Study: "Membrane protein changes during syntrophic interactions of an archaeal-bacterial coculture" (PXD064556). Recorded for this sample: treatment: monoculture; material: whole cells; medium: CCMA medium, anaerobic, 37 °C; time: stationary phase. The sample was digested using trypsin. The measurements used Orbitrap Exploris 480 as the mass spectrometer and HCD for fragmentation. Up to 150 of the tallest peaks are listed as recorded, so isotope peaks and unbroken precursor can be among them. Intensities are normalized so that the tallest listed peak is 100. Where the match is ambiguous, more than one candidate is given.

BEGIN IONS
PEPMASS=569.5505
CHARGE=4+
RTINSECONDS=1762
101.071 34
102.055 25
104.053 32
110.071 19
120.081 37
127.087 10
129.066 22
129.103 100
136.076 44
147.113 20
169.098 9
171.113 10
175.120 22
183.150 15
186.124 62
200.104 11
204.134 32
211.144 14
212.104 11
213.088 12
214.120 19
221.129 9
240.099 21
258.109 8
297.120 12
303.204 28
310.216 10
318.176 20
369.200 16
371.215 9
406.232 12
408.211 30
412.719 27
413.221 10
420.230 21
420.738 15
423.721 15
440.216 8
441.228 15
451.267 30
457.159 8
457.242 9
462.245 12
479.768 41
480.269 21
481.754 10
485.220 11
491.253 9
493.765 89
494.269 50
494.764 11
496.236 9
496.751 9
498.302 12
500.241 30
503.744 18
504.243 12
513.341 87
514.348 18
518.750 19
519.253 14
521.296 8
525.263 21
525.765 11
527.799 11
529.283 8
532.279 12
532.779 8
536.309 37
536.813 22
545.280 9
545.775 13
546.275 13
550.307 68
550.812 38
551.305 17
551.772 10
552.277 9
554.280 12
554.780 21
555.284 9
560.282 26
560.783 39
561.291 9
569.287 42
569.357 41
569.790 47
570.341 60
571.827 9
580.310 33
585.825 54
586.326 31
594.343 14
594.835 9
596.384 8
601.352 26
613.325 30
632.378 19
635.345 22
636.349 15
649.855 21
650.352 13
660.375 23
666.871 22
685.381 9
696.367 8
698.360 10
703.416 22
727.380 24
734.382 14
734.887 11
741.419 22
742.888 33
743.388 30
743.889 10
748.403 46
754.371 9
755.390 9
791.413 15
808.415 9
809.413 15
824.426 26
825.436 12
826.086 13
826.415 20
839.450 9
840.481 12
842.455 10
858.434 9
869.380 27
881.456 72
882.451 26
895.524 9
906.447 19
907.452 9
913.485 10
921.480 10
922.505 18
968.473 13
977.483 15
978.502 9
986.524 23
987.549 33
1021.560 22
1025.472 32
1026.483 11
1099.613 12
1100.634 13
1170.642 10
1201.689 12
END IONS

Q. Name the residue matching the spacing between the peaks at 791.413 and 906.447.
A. The interval measures 115.034 and matches aspartate (D), residue mass 115.027.

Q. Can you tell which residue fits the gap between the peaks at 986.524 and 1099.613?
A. Observed difference: 113.089. Matching residue: leucine or isoleucine (L/I). Residue mass: 113.084.

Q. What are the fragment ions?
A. 101.071 [imm. Q]; 104.053 [imm. M]; 110.071 [imm. H]; 120.081 [imm. F]; 129.103 [y1-H2O]; 147.113 [y1]; 186.124 [y2-H2O]; 204.134 [y2]; 303.204 [y3]; 310.216 [internal PLV]; 420.230 [b8^2]; 493.765 [b9^2]; 494.269 [b9^2 isotope]; 498.302 [b5]; 513.341 [y5]; 514.348 [y5 isotope]; 550.307 [b10^2]; 550.812 [b10^2 isotope]; 585.825 [b11^2]; 586.326 [b11^2 isotope]; 649.855 [b12^2]; 650.352 [b12^2 isotope]; 660.375 [y6]; 742.888 [b14^2]; 743.388 [b14^2 isotope]; 743.889 [b14^2 2nd isotope]; 791.413 [y7]; 808.415 [b15^2]; 839.450 [b8]; 906.447 [y8]; 907.452 [y8 isotope]; 913.485 [y9-CH4SO]; 977.483 [y9]; 986.524 [b9]; 1099.613 [b10]; 1170.642 [b11]

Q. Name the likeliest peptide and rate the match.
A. {"KIANAHGFFIAQADMM[Oxidation]PLVGK": "very likely, 95%"}
Likely co-fragmented peptide: EQGPFEYLR/2 at m/z 569.78, with 175.120 [y1]; 258.109 [b2]; 451.267 [y3]; 580.310 [y4]; 727.380 [y5]; 824.426 [y6]; 881.456 [y7]